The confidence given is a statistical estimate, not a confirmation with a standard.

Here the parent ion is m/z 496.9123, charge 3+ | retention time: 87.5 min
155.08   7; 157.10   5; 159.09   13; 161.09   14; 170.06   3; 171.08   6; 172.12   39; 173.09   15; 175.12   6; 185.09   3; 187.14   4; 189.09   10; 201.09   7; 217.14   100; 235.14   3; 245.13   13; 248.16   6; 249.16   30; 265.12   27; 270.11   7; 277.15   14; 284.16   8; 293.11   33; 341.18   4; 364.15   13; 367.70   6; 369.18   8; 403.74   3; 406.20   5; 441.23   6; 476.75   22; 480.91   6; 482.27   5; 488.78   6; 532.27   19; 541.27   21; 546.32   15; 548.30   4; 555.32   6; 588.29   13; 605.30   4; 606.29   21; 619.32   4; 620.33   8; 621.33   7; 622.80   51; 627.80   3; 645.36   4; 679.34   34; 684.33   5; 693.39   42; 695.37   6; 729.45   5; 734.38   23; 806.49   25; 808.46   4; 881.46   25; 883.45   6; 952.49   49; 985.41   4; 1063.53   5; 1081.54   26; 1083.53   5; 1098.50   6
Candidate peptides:
  MLYEAFKEC[+57.0215]GIK (almost certain, 99%)
Mods: carbamidomethylation on C9
Monoisotopic mass: 1487.7153 Da
Precursor mass error: -0.1 ppm
Intensity explained: 64%
Bonds covered: 7 of 11
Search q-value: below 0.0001
Protein: Succinyl-CoA ligase beta subunit (sucC1, O67330)
Position in protein: 374-385
Neutral mass: 1487.715 Da
Interpreted peaks: a2 at 217.14, y10 2+ at 622.80, y8 at 952.49, y11 2+ at 679.34, internal-YE at 293.11, internal-LY-CO at 249.16, internal-YE-CO at 265.12, y9 at 1081.54, y7 at 881.46, y6 at 734.38, y8 2+ at 476.75, y5 at 606.29, y9 2+ at 541.27, y9-H2O 2+ at 532.27, internal-EA-CO at 173.09, internal-LY at 277.15, b2 at 245.13, y5-H2O at 588.29, internal-YEA at 364.15, internal-EA at 201.09, y6 2+ at 367.70, y7 2+ at 441.23, y9-H2O at 1063.53, internal-LYE at 406.20

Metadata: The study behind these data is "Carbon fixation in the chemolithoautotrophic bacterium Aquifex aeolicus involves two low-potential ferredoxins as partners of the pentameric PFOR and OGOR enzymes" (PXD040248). Sample from Aquifex aeolicus. The sample: strain: VF5; material: cells; medium: SME mineral medium with H2/CO2 and thiosulfate; time: late exponential phase; extract: soluble fraction. Digestion enzyme: trypsin. The measurements used Q Exactive as the mass spectrometer and HCD for fragmentation.